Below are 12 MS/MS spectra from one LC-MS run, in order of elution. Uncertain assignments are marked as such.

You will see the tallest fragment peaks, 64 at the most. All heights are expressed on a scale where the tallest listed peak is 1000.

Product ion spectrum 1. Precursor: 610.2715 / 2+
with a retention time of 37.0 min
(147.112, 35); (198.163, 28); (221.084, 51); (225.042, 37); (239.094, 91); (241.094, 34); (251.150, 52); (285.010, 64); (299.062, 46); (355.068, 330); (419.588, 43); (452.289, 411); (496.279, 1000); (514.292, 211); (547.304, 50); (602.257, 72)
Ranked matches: unassigned

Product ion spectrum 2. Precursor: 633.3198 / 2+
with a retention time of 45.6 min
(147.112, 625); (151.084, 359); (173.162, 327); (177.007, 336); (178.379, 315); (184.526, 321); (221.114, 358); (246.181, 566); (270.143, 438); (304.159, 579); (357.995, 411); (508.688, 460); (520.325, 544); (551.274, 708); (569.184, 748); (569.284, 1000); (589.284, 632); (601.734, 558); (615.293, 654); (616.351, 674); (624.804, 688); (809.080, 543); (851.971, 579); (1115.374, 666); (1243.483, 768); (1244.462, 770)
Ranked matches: unknown

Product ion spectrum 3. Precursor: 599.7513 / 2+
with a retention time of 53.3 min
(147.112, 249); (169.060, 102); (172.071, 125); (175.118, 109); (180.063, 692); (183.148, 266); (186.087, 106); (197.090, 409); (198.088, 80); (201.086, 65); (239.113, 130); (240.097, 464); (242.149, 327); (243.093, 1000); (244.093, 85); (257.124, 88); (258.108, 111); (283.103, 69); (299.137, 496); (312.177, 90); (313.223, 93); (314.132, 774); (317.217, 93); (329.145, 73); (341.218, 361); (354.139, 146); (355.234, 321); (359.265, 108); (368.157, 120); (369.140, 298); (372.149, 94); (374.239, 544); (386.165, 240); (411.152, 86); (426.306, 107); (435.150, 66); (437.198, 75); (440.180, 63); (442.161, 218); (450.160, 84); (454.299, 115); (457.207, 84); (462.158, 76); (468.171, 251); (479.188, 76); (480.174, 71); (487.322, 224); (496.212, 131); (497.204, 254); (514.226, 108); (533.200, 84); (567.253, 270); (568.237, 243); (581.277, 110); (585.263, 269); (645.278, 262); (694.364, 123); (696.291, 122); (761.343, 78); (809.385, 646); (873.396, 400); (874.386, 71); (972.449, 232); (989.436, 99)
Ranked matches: none found

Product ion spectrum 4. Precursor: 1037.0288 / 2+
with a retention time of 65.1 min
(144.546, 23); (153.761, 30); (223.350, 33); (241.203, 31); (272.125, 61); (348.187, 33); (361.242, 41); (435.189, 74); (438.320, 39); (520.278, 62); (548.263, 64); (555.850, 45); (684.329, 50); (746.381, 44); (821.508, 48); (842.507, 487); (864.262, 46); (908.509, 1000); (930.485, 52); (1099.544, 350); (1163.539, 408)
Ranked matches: not identified

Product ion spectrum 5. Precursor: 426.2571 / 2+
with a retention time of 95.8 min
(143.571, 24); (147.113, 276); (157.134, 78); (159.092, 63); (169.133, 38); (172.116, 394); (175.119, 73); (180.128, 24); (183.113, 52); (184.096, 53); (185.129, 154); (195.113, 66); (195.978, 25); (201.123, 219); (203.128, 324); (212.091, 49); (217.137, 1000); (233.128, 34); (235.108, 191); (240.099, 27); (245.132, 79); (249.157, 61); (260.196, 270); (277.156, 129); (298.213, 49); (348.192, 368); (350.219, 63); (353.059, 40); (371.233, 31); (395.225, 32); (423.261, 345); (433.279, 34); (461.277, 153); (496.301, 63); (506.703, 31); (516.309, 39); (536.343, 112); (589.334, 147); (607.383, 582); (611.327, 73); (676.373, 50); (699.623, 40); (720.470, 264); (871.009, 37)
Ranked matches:
1. MLAIYLK (confidence 0.90)
Explained peaks:
147.113	y(1)
157.134	int. LA-CO
185.129	int. LA
217.137	a(2)
245.132	b(2)
260.196	y(2)
277.156	int. IY
298.213	int. LAI
348.192	int. AIY
423.261	y(3)
461.277	int. LAIY
536.343	y(4)
607.383	y(5)
720.470	y(6)

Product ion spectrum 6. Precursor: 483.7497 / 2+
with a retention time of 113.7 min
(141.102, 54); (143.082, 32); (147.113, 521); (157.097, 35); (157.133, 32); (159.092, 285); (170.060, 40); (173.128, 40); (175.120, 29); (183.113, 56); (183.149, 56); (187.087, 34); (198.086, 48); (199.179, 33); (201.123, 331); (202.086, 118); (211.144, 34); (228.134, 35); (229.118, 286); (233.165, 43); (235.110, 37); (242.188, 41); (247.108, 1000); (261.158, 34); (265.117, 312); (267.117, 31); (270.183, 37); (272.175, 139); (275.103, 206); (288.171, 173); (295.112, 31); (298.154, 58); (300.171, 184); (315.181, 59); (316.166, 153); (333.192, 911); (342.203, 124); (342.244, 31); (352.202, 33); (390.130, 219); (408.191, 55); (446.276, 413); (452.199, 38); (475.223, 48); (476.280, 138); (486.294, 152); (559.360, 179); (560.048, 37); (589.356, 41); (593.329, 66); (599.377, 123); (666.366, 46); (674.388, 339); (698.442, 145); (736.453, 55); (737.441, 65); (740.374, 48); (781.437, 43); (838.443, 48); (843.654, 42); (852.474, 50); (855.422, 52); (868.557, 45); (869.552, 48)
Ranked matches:
1. EYDLLWK (confidence 0.95)
Explained peaks:
147.113	y(1)
159.092	imm W
201.123	int. DL-CO
229.118	int. DL
265.117	a(2)
272.175	int. LW-CO
275.103	b(2)-H2O
300.171	int. LW
315.181	y(2)-H2O
316.166	y(2)-NH3
333.192	y(2)
342.203	int. DLL
390.130	b(3)-H2O
446.276	y(3)
559.360	y(4)
674.388	y(5)

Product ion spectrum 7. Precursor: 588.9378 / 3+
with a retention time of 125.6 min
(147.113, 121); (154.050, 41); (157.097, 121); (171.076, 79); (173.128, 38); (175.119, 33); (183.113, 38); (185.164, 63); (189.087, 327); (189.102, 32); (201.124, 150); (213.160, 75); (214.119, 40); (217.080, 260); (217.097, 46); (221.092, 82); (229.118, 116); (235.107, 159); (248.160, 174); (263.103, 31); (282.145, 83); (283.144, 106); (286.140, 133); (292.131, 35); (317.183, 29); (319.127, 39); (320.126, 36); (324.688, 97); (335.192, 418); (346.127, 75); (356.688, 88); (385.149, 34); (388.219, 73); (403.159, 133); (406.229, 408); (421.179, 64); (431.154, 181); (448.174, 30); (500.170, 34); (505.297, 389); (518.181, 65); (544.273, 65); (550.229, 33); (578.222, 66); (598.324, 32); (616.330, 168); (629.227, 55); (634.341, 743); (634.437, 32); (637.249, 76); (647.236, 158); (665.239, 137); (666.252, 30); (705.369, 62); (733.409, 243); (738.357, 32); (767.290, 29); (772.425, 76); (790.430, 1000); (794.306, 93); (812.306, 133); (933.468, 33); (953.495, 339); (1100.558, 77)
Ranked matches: no peptide assigned

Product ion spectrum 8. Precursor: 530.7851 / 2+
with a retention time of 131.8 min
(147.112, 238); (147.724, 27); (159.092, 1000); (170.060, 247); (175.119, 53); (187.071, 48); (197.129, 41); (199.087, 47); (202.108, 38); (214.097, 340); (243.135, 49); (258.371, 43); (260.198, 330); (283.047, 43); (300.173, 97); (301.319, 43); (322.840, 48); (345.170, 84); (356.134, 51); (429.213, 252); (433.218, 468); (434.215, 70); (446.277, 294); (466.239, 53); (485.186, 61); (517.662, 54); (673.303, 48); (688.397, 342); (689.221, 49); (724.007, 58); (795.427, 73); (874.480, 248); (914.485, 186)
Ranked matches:
1. WWEIWLK (confidence 0.90)
Explained peaks:
147.112	y(1)
159.092	imm W
243.135	int. EI
260.198	y(2)
300.173	int. IW
345.170	a(2)
429.213	int. WEI
446.277	y(3)
688.397	y(5)
874.480	y(6)

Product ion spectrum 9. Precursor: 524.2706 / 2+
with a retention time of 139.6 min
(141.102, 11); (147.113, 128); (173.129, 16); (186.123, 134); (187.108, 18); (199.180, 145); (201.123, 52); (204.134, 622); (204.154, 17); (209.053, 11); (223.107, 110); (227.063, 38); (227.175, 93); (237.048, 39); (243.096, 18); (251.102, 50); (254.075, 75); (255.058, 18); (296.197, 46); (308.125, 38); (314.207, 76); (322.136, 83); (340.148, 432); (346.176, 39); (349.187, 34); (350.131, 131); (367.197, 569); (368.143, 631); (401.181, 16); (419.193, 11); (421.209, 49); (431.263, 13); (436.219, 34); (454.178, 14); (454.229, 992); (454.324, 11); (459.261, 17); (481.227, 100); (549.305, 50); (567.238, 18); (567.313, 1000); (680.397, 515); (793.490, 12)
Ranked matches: unidentified

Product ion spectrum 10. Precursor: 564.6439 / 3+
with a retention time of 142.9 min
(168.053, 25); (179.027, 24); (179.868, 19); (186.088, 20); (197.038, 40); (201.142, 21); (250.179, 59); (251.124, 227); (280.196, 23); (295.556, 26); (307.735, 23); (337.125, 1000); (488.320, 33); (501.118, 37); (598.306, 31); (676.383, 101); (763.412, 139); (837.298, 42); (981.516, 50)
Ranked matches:
1. ANELVALFASGMSLIR (confidence 0.70)
2. ANELVALFASGMSLLR (confidence 0.20)
These differ only by I and L, which have the same mass.
Explained peaks, assuming the first:
186.088	b(2)
488.320	y(4)
676.383	y(6)
763.412	y(7)
981.516	y(9)

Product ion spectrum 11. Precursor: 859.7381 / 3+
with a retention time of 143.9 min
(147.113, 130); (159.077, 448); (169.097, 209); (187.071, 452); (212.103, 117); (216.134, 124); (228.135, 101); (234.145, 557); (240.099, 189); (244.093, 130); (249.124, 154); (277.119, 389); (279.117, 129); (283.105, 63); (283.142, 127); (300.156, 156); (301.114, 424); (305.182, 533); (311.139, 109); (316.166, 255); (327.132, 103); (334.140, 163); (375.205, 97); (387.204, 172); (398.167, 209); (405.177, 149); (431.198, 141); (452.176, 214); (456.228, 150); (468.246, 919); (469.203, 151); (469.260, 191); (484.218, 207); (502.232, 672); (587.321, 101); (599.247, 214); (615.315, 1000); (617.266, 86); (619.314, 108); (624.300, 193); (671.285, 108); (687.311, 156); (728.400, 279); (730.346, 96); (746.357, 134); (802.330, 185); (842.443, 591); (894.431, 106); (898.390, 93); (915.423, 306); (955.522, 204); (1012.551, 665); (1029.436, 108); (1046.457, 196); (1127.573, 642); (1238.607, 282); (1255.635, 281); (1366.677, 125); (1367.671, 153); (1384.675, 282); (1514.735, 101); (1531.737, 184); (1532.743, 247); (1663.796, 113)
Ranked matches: unassigned

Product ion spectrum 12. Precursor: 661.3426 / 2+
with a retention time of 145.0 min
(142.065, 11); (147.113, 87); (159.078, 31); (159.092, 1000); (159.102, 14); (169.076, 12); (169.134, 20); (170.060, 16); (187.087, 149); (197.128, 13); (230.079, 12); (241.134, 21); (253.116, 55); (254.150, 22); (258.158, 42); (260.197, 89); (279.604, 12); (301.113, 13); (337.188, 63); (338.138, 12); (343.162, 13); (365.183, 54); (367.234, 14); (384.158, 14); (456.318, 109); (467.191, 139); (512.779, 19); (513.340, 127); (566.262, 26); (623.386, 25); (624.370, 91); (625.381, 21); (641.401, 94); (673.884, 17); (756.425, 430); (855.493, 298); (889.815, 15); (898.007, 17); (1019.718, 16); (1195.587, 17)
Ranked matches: unassigned

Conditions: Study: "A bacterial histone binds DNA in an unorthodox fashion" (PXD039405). Recorded for this sample: organism: Bdellovibrio bacteriovorus; material: cells; extract: whole cell extract; method: Q Exactive, HCD, 120 min gradient. The protease used was trypsin. Fragmentation = HCD.